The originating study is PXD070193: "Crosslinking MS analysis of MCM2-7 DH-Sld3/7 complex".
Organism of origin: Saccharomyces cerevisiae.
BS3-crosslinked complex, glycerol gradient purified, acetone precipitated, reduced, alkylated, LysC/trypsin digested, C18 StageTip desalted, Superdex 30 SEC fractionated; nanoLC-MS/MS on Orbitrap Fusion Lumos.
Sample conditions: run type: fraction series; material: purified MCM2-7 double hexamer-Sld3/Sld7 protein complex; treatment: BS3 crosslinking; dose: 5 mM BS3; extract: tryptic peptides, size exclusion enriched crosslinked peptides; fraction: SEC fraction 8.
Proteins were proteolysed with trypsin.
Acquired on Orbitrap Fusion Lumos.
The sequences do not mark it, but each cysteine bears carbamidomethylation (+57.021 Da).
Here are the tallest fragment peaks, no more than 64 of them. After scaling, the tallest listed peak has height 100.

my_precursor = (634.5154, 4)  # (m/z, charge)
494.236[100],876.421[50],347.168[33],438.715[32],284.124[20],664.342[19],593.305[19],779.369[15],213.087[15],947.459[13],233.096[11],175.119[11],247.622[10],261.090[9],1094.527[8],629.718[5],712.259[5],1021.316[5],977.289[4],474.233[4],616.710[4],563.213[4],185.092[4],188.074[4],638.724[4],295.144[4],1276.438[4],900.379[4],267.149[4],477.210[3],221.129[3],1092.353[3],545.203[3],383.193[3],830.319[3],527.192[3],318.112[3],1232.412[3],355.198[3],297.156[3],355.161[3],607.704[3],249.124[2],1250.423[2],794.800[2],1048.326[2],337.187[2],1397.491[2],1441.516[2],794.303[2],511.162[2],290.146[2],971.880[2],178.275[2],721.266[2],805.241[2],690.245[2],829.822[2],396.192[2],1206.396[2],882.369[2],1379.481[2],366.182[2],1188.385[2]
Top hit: MEGSTGFDGDATTFFAPDAVFGDR with an aluminium ion in place of three protons (+23.958 Da) (unlocalised) (high, 90%)
Protein: DNA replication licensing factor MCM3 (MCM3, P24279)
Protein's organism: Saccharomyces cerevisiae
Observed mass: 2534.032 Da
Marked peaks: y_1 at 175.12, y_2 at 290.15, y_3 at 347.17, y_4 at 494.24, y_4^2+ at 247.62, y_5 at 593.31, y_5^2+ at 297.16, y_6 at 664.34, y_7 at 779.37, y_8 at 876.42, y_8^2+ at 438.72, y_9 at 947.46, y_9^2+ at 474.23, y_10 at 1094.53, b_2 at 261.09, b_3 at 318.11, b_6 at 563.21, b_10 at 1021.32, b_11 at 1092.35, b_14 at 1441.52, y_4-NH3 at 477.21, b_6-H2O at 545.20, b_13-H2O at 1276.44, a_2 at 233.10, internal-PD-CO at 185.09, internal-PD at 213.09, internal-TF-CO at 221.13, internal-TF at 249.12, internal-FF-CO at 267.15, internal-APD at 284.12, internal-FF at 295.14, internal-APDA at 355.16, internal-FFA at 366.18, internal-PDAV at 383.19, internal-TFF at 396.19